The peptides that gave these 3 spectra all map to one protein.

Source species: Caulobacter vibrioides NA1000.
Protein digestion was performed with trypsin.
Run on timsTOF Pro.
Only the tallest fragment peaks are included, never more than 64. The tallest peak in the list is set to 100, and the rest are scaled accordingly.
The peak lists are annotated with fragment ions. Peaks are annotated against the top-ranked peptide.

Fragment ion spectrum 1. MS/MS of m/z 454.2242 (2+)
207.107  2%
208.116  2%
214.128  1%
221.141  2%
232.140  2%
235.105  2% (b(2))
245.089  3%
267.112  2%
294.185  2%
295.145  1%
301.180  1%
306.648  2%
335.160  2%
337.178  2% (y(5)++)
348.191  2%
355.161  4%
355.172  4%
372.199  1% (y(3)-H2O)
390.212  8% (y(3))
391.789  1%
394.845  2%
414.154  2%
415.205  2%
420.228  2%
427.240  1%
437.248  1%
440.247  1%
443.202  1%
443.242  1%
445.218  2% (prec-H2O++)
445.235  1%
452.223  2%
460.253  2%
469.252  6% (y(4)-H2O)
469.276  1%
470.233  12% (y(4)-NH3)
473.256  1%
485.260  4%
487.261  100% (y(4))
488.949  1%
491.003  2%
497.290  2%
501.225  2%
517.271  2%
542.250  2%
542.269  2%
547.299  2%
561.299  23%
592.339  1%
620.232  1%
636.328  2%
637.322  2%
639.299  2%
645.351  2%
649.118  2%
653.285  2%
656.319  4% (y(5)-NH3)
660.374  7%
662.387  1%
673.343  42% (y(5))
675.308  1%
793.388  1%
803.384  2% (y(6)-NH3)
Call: SFWPQSR - highly likely

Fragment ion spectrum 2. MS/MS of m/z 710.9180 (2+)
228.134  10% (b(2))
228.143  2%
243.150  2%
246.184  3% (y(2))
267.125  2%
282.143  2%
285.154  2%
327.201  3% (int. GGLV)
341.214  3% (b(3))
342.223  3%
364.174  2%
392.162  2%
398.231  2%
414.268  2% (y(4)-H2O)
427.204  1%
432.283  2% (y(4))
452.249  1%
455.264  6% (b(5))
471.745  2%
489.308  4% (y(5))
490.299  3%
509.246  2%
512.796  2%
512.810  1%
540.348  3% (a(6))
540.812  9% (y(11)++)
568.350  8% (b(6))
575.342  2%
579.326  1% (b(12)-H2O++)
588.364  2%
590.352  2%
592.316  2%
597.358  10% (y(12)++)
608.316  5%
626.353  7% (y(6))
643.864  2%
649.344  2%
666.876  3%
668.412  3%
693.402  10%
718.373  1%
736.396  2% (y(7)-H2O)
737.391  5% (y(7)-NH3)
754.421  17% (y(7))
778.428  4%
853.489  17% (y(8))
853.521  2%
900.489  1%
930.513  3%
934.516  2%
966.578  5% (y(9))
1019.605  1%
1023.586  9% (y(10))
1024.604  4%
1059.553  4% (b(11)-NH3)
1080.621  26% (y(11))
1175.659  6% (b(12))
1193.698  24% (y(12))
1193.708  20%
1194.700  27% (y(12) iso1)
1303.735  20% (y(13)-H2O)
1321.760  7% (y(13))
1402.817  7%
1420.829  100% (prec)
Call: VQLGGLVQHGSVVK - almost certain

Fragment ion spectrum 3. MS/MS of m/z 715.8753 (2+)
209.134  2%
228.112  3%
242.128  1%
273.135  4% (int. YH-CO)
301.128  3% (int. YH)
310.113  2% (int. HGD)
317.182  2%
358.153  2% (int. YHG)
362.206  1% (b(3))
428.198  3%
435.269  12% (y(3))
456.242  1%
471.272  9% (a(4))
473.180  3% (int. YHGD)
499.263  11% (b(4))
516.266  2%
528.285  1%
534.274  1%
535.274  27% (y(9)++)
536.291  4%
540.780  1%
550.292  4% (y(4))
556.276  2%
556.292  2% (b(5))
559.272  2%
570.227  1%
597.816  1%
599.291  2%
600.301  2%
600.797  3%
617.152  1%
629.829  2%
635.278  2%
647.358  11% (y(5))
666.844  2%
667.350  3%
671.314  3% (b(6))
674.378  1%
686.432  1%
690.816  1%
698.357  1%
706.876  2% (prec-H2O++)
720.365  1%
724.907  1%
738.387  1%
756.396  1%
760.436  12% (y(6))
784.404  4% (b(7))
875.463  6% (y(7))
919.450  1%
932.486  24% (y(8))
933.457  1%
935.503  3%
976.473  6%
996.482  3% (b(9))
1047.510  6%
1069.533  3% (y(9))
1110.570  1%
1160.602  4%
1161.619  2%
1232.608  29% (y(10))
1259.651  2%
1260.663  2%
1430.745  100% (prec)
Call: VVYHGDLPDLFR - almost certain

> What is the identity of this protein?
Cytochrome c-type biogenesis protein CcmE (ccmE, B8H1L5).

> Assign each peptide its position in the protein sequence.
SFWPQSR (2-8), VQLGGLVQHGSVVK (59-72), VVYHGDLPDLFR (91-102).

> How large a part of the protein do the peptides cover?
20% of the protein: 33 of 162 residues.